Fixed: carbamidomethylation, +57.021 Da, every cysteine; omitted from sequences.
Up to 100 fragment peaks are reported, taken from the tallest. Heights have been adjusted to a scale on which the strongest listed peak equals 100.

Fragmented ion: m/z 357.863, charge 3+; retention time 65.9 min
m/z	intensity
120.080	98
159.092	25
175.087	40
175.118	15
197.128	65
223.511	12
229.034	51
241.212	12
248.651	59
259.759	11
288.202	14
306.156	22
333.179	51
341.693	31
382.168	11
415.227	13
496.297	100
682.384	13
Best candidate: ELFWHALR (0.99)
Mods: none; Explained intensity: 65%; Cleavages seen: 5 of 7; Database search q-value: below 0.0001; Species: Homo sapiens; Observed mass: 1070.567 Da
Peak assignments: y1+ at 175.118; y2+ at 288.202; y4+ at 496.297; y4++ at 248.651; y5+ at 682.384; y5++ at 341.693; y6++ at 415.227; y5-NH3++ at 333.179; immonium F at 120.080; immonium W at 159.092

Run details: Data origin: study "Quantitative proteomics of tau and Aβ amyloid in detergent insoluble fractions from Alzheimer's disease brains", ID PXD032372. The origin of the sample is Homo sapiens. Sample details: material: frontal cortex; clinical group: Alzheimer's disease. The digestion used trypsin. Fragmentation: HCD; instrument: Orbitrap Eclipse.